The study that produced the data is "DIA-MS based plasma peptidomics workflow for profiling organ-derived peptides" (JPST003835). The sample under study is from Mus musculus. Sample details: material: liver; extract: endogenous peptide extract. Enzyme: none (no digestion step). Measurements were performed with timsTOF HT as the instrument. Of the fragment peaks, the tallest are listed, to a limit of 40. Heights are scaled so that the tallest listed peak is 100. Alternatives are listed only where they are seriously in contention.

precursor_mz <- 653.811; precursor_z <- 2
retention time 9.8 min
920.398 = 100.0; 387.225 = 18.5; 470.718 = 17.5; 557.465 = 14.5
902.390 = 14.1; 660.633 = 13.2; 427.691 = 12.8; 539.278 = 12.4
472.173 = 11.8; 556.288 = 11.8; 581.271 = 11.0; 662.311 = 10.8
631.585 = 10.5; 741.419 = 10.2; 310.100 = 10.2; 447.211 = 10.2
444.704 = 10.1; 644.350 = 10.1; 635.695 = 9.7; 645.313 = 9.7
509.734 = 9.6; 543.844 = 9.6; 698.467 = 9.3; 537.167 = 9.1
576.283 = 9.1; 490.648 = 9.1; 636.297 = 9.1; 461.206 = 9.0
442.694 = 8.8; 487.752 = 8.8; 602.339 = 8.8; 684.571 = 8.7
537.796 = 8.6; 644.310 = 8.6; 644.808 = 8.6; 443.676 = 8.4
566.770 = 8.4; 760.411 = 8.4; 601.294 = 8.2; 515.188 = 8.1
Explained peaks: 387.225 (y(4)), 920.398 (b(9)), 601.294 (b(12)(2+) +PLA), 472.173 (b(5)-H2O), 902.390 (b(9)-H2O), 644.808 (precursor-H2O(2+)), 645.313 (precursor-H2O(2+) isotope)
Hits:
* [Acetyl]-SESGSKSSQPLAS [tentative]